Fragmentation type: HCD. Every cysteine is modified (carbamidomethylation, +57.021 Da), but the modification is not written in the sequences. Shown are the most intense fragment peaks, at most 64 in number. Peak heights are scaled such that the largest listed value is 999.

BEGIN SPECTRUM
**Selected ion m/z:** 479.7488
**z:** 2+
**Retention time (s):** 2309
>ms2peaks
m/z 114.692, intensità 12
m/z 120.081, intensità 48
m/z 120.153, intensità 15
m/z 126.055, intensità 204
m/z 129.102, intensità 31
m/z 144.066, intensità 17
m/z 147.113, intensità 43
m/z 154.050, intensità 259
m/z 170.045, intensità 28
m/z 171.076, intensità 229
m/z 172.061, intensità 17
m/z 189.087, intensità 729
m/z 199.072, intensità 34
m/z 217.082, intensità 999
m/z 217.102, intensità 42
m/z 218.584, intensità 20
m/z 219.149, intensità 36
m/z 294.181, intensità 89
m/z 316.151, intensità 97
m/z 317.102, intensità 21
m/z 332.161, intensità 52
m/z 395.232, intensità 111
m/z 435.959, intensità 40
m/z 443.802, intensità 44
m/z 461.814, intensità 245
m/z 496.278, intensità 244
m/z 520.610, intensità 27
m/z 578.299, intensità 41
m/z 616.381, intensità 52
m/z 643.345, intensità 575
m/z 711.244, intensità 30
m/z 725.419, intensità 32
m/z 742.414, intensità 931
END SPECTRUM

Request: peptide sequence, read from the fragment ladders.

Precursor neutral mass is 957.483 Da (m/z 479.7488, charge state 2+).

The y-ion series, read from the C-terminus, with a start of 19.018 (water plus a proton):
y1 147.113: +128.095 = K
y2 294.181: +147.068 = F
y3 395.232: +101.051 = T
y4 496.278: +101.046 = T
y5 643.345: +147.067 = F
y6 742.414: +99.069 = V
Remaining mass between the last y ion and MH+: 216.08 = a gap (could be D + T, or E + S, in either order)

Stepping through the b ions from the N-terminus, beginning from a proton (1.007):
b2 217.082: +216.075 = a gap (could be D + T, or E + S, in either order)
b3 316.151: +99.069 = V

What the steps support is <gap 216.075>VFTTFK; they leave the rest open.

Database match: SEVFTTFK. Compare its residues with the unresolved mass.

216.075: SE, 216.075 by calculation
Calculated mass 957.481 Da; observed 957.483 Da.

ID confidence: confident
Interpreted peaks: 120.081 = Imm-F; 129.102 = y1-18; 147.113 = y1; 189.087 = a2; 199.072 = b2-18; 217.082 = b2; 294.181 = y2; 316.151 = b3; 395.232 = y3; 496.278 = y4; 643.345 = y5; 742.414 = y6